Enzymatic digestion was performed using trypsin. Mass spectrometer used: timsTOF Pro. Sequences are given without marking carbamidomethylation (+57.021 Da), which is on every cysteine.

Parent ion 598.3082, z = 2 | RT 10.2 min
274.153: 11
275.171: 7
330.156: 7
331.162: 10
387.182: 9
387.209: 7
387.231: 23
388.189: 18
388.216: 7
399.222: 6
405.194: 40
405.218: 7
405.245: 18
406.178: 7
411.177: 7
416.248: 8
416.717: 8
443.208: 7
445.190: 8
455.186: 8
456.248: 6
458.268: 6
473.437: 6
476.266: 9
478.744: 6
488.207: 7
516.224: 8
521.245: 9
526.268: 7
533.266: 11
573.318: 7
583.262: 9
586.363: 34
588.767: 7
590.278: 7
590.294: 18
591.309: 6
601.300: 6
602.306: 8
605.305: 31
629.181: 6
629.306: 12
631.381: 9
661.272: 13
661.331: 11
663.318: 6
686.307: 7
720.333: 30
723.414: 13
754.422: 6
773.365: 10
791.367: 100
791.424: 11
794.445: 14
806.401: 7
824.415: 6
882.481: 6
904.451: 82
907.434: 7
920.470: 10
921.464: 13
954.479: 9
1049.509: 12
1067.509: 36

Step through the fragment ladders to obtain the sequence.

Given a precursor m/z of 598.3082 and a charge of 2+, the neutral mass equals 1194.602 Da.

With water plus a proton (19.018) as the starting point, the y ladder from the C-terminus reads:
y 405.194: +386.176 = a gap that this step does not resolve
y 605.305: +200.111 = a gap that fits L/I + S, or T + V (order open)
y 720.333: +115.028 = D
y 791.367: +71.034 = A
y 904.451: +113.084 = L/I
y 1067.509: +163.058 = Y
The last y ion falls 128.10 short of MH+, which corresponds to K

b series, read from the N-terminus, starting from a proton (1.007):
b 405.245: +404.238 = a gap that this step does not resolve
b 591.309: +186.064 = a gap that fits W, or A + D, or E + G (order open)
b 791.424: +200.115 = a gap that fits L/I + S, or T + V (order open)
b 920.470: +129.046 = E
b 1049.509: +129.039 = E
From the final b ion to the whole peptide (MH+ minus water): 128.09 = K

These steps get as far as KYLAD[200.115]EEK, leaving the gaps open. Leu and Ile weigh the same, so both are written L.

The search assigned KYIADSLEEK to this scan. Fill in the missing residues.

SL weighs 200.116, for the gap of 200.115.
The peptide's calculated mass is 1194.613 Da.

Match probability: 0.99
Labelled peaks: 791.367 = y7, 904.451 = y8, 405.194 = y3, 1067.509 = y9, 605.305 = y5, 720.333 = y6, 387.231 = b3-H2O, 405.245 = b3, 1049.509 = b9, 791.424 = b7, 274.153 = b2-H2O, 331.162 = b6-NH3^2, 773.365 = y7-H2O, 920.470 = b8, 387.182 = y3-H2O, 445.190 = internal DSLE, 388.216 = b3-NH3, 387.209 = b7-H2O^2, 591.309 = b5, 458.268 = b4-H2O